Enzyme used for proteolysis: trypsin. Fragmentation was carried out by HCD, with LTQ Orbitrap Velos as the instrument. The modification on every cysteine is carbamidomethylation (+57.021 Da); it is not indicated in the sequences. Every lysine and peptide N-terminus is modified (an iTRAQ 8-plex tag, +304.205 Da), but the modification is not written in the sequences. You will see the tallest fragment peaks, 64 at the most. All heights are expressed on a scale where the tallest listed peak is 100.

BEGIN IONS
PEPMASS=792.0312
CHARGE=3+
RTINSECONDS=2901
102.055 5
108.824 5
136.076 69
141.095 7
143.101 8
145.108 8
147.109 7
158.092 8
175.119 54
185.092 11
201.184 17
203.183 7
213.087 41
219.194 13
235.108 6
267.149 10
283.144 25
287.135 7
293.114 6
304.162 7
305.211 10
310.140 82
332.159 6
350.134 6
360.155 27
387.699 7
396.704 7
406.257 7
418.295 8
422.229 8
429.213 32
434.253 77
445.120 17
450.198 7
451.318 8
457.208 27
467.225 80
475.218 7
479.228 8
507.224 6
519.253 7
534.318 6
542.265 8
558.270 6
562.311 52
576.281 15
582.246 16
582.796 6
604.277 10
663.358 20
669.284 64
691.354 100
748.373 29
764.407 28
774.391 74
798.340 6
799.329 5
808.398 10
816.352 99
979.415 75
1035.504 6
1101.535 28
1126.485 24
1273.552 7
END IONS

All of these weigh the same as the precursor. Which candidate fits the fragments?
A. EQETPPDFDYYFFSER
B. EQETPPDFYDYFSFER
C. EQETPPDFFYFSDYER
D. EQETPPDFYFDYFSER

Candidate C. Matches (b and y ions) = 8 for A, 8 for B, 13 for C and 9 for D.

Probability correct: 99%
Interpreted peaks: 175.12 [y1] | 304.16 [y2] | 467.23 [y3] | 582.25 [y4] | 669.28 [y5] | 816.35 [y6] | 979.42 [y7] | 1126.49 [y8] | 1273.55 [y9] | 434.25 [b1] | 562.31 [b2] | 691.35 [b3] | 1101.54 [b7] | 158.09 [y1-17] | 287.14 [y2-17] | 450.20 [y3-17] | 798.34 [y6-18] | 799.33 [y6-17] | 774.39 [b4-18] | 406.26 [a1] | 534.32 [a2] | 663.36 [a3] | 185.09 [internal PD-28] | 213.09 [internal PD] | 235.11 [internal FS] | 293.11 [internal YE] | 310.14 [internal PPD] | 350.13 [internal FSD] | 360.16 [internal PDF] | 457.21 [internal PPDF] | 507.22 [internal PDFF] | 604.28 [internal PPDFF] | 102.06 [imm E] | 136.08 [imm Y] | 305.21 [intact tag]